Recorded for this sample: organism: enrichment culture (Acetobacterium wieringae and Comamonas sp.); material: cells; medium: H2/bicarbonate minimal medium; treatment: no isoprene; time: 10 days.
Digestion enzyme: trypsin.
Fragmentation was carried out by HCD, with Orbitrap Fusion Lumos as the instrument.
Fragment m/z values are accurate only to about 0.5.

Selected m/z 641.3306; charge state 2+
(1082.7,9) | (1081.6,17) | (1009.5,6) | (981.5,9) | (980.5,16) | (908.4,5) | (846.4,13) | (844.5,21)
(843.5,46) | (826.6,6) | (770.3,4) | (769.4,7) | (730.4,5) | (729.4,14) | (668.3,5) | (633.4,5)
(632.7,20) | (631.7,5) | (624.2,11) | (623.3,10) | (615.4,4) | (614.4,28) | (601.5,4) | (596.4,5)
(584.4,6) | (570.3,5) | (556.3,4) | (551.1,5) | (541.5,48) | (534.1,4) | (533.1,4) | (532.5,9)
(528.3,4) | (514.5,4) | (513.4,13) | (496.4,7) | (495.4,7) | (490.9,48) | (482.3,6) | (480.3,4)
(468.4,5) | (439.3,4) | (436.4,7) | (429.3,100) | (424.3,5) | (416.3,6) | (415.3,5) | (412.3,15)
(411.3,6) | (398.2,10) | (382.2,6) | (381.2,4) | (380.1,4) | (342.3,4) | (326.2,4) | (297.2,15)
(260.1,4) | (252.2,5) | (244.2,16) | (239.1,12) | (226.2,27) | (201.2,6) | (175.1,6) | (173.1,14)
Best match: TVTHNDTPQIR
Confidence: 0.99
Formula: C53H88N18O19
Mass error: -0.5 ppm
Backbone bonds with an ion: 8 of 10
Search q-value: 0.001
Precursor neutral mass: 1280.647 Da
Cleavage: one end was not made by the enzyme
Stretches of unproven order: T1-V2, Q9-I10
Peak labels:
m/z 175.1: y(1)
m/z 416.3: y(3)
m/z 513.4: y(4)
m/z 614.4: y(5)
m/z 729.4: y(6)
m/z 843.5: y(7)
m/z 980.5: y(8)
m/z 490.9: y(8)++
m/z 1081.6: y(9)
m/z 541.5: y(9)++
m/z 201.2: b(2)
m/z 439.3: b(4)
m/z 668.3: b(6)
m/z 769.4: b(7)
m/z 495.4: y(4)-H2O
m/z 496.4: y(4)-NH3
m/z 596.4: y(5)-H2O
m/z 532.5: y(9)-H2O++
m/z 173.1: a(2)
m/z 411.3: a(4)
m/z 632.7: precursor-H2O++
m/z 514.5: y(4) 13C
m/z 615.4: y(5) 13C
m/z 730.4: y(6) 13C
m/z 770.3: b(7) 13C
m/z 844.5: y(7) 13C
m/z 981.5: y(8) 13C
m/z 1082.7: y(9) 13C